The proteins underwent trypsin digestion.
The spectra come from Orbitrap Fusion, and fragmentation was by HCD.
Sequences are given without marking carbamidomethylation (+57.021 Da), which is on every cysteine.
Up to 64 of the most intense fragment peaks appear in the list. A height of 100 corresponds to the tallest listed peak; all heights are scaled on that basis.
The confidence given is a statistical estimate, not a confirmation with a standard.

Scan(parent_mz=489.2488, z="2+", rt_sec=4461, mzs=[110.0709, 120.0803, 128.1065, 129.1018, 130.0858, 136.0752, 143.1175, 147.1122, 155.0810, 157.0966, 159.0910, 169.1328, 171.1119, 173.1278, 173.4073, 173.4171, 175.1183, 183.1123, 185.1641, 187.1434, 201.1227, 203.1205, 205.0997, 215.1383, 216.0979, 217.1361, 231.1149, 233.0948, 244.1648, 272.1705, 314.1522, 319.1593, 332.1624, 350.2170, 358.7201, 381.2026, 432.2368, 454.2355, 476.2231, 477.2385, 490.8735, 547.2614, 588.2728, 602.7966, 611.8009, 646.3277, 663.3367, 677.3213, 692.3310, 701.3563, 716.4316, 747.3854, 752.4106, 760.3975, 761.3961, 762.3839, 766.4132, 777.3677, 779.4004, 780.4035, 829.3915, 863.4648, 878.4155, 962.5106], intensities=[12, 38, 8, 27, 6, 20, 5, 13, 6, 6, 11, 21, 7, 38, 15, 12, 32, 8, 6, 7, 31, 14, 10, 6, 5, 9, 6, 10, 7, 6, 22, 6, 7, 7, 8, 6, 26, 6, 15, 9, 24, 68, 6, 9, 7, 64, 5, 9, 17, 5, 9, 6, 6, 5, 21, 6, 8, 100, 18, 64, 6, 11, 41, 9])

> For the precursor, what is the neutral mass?
The neutral mass is 976.483 Da, from (m/z − 1.00728) × 2.

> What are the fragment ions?
m/z 175.1183: y1 +R
m/z 476.2231: y3 +WD
m/z 547.2614: y4 +A
m/z 646.3277: y5 +V
m/z 777.3677: y6 +M
m/z 878.4155: y7 +T
m/z 201.1227: b2 +VT
m/z 332.1624: b3 +M
m/z 183.1123: b2-H2O
m/z 314.1522: b3-H2O
m/z 173.1278: a2
m/z 143.1175: VA-CO internal
m/z 171.1119: VA internal
m/z 203.1205: MV-CO internal
m/z 205.0997: TM-CO internal
m/z 231.1149: MV internal
m/z 233.0948: TM internal
m/z 159.0910: imm(W)

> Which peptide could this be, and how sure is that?
#1 VTMVAWDR [confident, 99%]

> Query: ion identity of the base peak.
Assignment for m/z 777.3677: y6, i.e. the last 6 residues (MVAWDR), charge 1+.

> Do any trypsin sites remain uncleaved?
Count: 0.

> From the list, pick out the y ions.
y1, y3, y4, y5, y6 and y7.

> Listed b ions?
b2 and b3.